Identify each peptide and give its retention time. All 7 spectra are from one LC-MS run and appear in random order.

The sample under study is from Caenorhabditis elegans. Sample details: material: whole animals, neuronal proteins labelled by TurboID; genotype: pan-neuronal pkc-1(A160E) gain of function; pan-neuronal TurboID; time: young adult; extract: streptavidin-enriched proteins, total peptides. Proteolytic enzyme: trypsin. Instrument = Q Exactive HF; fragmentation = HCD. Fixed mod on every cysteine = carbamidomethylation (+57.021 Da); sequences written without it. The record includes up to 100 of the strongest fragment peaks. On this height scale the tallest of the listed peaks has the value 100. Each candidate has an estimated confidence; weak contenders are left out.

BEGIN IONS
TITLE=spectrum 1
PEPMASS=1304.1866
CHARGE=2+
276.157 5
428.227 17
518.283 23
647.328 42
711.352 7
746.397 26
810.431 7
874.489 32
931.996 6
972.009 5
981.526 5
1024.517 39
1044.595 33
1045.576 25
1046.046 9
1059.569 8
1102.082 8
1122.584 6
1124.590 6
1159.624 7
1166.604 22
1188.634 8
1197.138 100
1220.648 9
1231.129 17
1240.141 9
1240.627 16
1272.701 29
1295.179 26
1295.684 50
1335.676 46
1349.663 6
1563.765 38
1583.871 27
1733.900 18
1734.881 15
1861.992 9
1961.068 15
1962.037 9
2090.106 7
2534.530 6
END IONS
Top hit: VDGRPGENAKPVDLDAVKVELEEK
How sure: 99%
Fragment annotation: [(1197.14, "y22^2"), (1295.68, "prec-NH3^2"), (1335.68, "b13"), (647.33, "y5"), (1024.52, "b10"), (1563.77, "b15"), (1044.60, "y9"), (874.49, "y7"), (1272.70, "y11"), (1583.87, "y14"), (746.40, "y6"), (1295.18, "prec-H2O^2"), (518.28, "y4"), (1166.60, "b22^2"), (1733.90, "b17"), (428.23, "b4"), (1231.13, "b23^2"), (1961.07, "b19"), (1861.99, "b18"), (1220.65, "b12"), (1102.08, "b21^2"), (1188.63, "y22-NH3^2"), (2090.11, "b20"), (711.35, "b7"), (1159.62, "y10"), (972.01, "b19-H2O^2"), (276.16, "y2")]
Elution time: 95.8 minutes

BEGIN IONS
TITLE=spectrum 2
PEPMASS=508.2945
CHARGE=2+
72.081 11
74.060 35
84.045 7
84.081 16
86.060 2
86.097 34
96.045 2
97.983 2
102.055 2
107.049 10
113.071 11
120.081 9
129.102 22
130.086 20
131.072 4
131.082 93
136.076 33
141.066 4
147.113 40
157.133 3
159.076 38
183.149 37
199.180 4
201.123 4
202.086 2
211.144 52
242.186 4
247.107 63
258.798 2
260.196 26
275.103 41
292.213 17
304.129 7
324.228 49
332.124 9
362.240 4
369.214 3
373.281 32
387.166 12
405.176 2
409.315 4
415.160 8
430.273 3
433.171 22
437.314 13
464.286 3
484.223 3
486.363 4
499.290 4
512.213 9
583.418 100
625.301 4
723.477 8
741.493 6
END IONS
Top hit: [Gln->pyro-Glu]-QYGTPIILK
How sure: 99%
Fragment annotation: [(583.42, "y5"), (131.08, "internal-GT-CO"), (247.11, "a2"), (211.14, "internal-PI"), (324.23, "internal-PII"), (275.10, "b2"), (147.11, "y1"), (159.08, "internal-GT"), (183.15, "internal-PI-CO"), (74.06, "immonium T"), (86.10, "immonium L/I"), (136.08, "immonium Y"), (373.28, "y3"), (260.20, "y2"), (129.10, "y1-H2O"), (433.17, "b4"), (130.09, "y1-NH3"), (292.21, "y5^2"), (84.08, "immonium K-NH3"), (437.31, "internal-PIIL"), (512.21, "b5-H2O"), (332.12, "b3"), (415.16, "b4-H2O"), (723.48, "y7-H2O"), (304.13, "a3"), (84.05, "a1"), (741.49, "y7"), (625.30, "b6-H2O"), (141.07, "internal-GT-H2O"), (486.36, "y4"), (242.19, "y2-H2O"), (499.29, "prec-H2O^2"), (362.24, "y7-H2O^2"), (369.21, "internal-GTPI"), (405.18, "a4")]
Elution time: 105.7 minutes

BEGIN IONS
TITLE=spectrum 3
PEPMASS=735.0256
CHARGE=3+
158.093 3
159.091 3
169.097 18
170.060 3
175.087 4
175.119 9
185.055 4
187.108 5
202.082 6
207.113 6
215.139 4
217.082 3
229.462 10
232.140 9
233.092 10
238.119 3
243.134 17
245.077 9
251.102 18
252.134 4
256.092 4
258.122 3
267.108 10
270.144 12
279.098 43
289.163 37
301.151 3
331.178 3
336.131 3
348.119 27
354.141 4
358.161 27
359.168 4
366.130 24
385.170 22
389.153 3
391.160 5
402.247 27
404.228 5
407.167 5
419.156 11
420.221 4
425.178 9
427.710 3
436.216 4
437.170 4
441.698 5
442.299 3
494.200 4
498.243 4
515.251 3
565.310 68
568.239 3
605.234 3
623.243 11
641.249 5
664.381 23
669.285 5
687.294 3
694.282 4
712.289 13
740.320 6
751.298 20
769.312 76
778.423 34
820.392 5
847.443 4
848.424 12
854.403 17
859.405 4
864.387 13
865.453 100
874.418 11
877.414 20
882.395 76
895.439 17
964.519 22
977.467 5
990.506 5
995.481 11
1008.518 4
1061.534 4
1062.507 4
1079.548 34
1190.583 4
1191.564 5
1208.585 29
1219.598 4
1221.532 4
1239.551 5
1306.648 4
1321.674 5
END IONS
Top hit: EHSASEAGILEDVSNVYLGGR
How sure: 99%
Fragment annotation: [(865.45, "y8"), (769.31, "b8"), (882.40, "b9"), (565.31, "y5"), (289.16, "y3"), (1079.55, "y10"), (778.42, "y7"), (1208.59, "y11"), (402.25, "y4"), (358.16, "internal-LED"), (664.38, "y6"), (964.52, "y9"), (751.30, "b8-H2O"), (169.10, "internal-VS-H2O"), (243.13, "internal-LE"), (854.40, "a9"), (712.29, "b7"), (864.39, "b9-H2O"), (848.42, "y8-NH3"), (623.24, "b6-H2O"), (995.48, "b10"), (267.11, "b2"), (245.08, "internal-ED"), (425.18, "b4"), (232.14, "y2"), (175.12, "y1"), (202.08, "internal-SN"), (1321.67, "y12"), (977.47, "b10-H2O"), (441.70, "b9^2"), (1239.55, "b12"), (407.17, "b4-H2O"), (187.11, "internal-VS"), (1191.56, "y11-NH3"), (641.25, "b6"), (354.14, "b3"), (215.14, "internal-LE-CO"), (694.28, "b7-H2O"), (498.24, "b10^2"), (1190.58, "y11-H2O"), (847.44, "y8-H2O"), (1221.53, "b12-H2O"), (494.20, "b5-H2O"), (1061.53, "y10-H2O"), (336.13, "b3-H2O"), (301.15, "internal-VSN"), (217.08, "internal-SE"), (158.09, "y1-NH3")]
Elution time: 122.1 minutes

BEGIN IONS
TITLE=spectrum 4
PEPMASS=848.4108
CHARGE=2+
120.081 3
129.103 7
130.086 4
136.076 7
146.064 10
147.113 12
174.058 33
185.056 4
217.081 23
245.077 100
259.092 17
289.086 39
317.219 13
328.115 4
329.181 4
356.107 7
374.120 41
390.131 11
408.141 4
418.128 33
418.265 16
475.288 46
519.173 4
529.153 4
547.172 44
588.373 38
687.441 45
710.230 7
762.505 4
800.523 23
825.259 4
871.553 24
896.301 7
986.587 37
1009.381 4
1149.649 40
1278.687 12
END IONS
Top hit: [Acetyl]-MDEEYDAIVLGTGLK
How sure: 99%
Fragment annotation: [(245.08, "internal-DE"), (475.29, "y5"), (687.44, "y7"), (547.17, "b4"), (374.12, "internal-DEE"), (1149.65, "y11"), (289.09, "b2"), (588.37, "y6"), (986.59, "y10"), (174.06, "b1"), (418.13, "b3"), (871.55, "y9"), (217.08, "internal-DE-CO"), (800.52, "y8"), (259.09, "internal-EE"), (418.27, "y4"), (317.22, "y3"), (147.11, "y1"), (1278.69, "y12"), (390.13, "a3"), (146.06, "a1"), (356.11, "internal-DEE-H2O"), (136.08, "immonium Y"), (129.10, "y1-H2O"), (896.30, "b7"), (710.23, "b5"), (825.26, "b6"), (130.09, "y1-NH3"), (529.15, "b4-H2O"), (1009.38, "b8"), (329.18, "internal-LGTG"), (519.17, "a4"), (408.14, "internal-EYD")]
Elution time: 138.8 minutes

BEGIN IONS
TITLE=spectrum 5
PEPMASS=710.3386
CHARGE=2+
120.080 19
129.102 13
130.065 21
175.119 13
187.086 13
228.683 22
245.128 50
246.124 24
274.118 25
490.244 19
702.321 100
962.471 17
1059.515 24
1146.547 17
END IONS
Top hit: SWSPFIPDWER
How sure: 99%
Fragment annotation: [(702.32, "y5"), (245.13, "internal-PF"), (274.12, "b2"), (1059.52, "y8"), (246.12, "a2"), (120.08, "immonium F"), (490.24, "y3"), (1146.55, "y9"), (962.47, "y7"), (175.12, "y1")]
Elution time: 129.0 minutes

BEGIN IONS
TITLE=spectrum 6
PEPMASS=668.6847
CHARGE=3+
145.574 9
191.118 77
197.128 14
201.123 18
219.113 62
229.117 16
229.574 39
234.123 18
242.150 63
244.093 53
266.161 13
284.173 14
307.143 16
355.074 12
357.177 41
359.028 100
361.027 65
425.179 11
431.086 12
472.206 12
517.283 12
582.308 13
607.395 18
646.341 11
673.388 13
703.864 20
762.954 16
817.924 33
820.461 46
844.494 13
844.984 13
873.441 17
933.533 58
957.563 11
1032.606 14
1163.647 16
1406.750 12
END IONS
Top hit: GALQDIDQMVLFRPLCK
How sure: 99%
Fragment annotation: [(242.15, "b3"), (933.53, "y7"), (820.46, "y6"), (357.18, "internal-LQD"), (817.92, "y13^2"), (703.86, "y11^2"), (873.44, "y14-NH3^2"), (307.14, "y2"), (1163.65, "y9"), (1032.61, "y8"), (673.39, "y5"), (472.21, "internal-QDID"), (517.28, "y4"), (1406.75, "y11")]
Elution time: 138.3 minutes

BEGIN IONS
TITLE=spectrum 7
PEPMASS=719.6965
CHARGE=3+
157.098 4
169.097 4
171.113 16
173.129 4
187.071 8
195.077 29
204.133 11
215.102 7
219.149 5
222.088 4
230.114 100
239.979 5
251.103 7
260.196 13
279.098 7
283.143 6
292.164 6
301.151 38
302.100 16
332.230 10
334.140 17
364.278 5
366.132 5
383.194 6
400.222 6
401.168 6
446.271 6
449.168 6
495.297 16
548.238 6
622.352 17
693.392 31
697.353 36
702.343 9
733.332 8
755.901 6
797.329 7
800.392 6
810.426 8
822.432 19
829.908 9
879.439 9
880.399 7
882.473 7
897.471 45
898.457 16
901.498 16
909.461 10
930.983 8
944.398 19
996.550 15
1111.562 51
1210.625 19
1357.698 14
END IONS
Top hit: TQAVVDGEFVDVSLSDYKGK
How sure: 99%
Fragment annotation: [(230.11, "b2"), (1111.56, "y10"), (897.47, "y8"), (301.15, "b3"), (697.35, "y6"), (1210.63, "y11"), (334.14, "internal-GEF"), (171.11, "internal-AV"), (302.10, "internal-DGE"), (495.30, "y4"), (996.55, "y9"), (1357.70, "y12"), (204.13, "y2"), (332.23, "y3"), (829.91, "y15^2"), (879.44, "y16^2"), (187.07, "internal-GE"), (810.43, "y7"), (215.10, "internal-VD"), (279.10, "internal-DY"), (251.10, "internal-DY-CO"), (283.14, "b3-H2O"), (400.22, "b4"), (401.17, "internal-VDGE"), (383.19, "b4-NH3"), (292.16, "internal-YK"), (449.17, "internal-DGEF"), (800.39, "b8"), (366.13, "internal-SDY")]
Elution time: 104.8 minutes